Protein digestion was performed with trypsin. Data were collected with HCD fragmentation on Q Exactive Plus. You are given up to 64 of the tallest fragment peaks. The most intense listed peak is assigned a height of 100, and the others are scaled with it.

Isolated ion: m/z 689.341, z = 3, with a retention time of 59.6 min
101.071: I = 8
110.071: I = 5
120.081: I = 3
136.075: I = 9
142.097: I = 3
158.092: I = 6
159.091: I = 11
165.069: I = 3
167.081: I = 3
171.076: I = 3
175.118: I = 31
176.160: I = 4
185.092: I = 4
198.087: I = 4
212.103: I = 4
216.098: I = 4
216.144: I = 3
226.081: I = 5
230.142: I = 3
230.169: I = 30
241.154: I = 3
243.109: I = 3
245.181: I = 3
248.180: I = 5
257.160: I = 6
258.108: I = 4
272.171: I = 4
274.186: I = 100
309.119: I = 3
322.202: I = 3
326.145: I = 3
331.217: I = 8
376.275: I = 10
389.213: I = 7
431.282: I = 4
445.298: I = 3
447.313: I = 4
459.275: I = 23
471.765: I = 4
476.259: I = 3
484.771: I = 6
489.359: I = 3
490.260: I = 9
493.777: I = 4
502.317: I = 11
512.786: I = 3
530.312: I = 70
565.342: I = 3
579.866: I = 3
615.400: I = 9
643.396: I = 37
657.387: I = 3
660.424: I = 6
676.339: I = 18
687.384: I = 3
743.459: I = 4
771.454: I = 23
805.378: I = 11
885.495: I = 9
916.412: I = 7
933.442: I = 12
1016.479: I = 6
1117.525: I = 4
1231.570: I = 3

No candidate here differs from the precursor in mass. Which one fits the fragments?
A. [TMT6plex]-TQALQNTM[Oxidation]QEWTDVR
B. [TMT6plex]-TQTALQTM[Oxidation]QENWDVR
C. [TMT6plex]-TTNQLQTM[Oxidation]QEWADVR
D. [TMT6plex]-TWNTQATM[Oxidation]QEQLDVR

A.

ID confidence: 99%
Matched peaks: 101.07 Imm-Q | 158.09 y1-NH3 | 159.09 Imm-W | 175.12 y1 | 198.09 int NT-H2O | 216.10 int NT | 230.17 cleaved tag | 243.11 int QN | 257.16 y2-NH3 | 258.11 int QE | 274.19 y2 | 331.22 b1 | 389.21 y3 | 431.28 a2 | 459.28 b2 | 490.26 y4 | 502.32 a3 | 530.31 b3 | 615.40 a4 | 643.40 b4 | 676.34 y5 | 743.46 a5 | 771.45 b5 | 805.38 y6 | 885.50 b6 | 916.41 y7-NH3 | 933.44 y7 | 1016.48 y8-CH4SO | 1117.53 y9-CH4SO | 1231.57 y10-CH4SO